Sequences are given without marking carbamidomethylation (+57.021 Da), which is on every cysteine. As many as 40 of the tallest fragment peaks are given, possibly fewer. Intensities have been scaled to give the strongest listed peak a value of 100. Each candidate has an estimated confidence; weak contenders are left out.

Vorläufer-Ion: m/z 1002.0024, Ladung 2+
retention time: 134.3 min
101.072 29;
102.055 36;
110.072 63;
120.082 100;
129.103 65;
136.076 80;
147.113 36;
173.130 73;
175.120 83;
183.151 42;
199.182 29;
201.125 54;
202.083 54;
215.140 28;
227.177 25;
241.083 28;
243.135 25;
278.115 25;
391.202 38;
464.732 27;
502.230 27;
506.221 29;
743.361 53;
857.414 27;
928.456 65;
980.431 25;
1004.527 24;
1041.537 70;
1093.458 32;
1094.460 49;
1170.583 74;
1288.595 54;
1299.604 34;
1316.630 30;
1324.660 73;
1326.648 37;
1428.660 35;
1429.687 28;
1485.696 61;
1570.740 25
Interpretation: RTEDLQNALEEEGISSLV
Posterior probability: 0.99
Mods: none
Molecular formula: C83H139N23O34
Mass error: +2.4 ppm
Matched intensity: 28%
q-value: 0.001
Organism: Candida albicans
Precursor neutral mass: 2001.990 Da
Specificity: one end was not made by the enzyme
Peak assignments:
mz,ion
101.072,immonium Q
102.055,immonium E
502.230,b4
743.361,b6
857.414,b7
928.456,b8
1041.537,b9
1170.583,b10
1299.604,b11
1428.660,b12
1485.696,b13

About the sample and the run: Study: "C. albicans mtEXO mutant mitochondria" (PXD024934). The sample under study is from Candida albicans. Experimental condition: material: isolated mitochondria; extract: FASP trypsin digest. Protein digestion was performed with trypsin. These are HCD spectra acquired on LTQ Orbitrap Elite.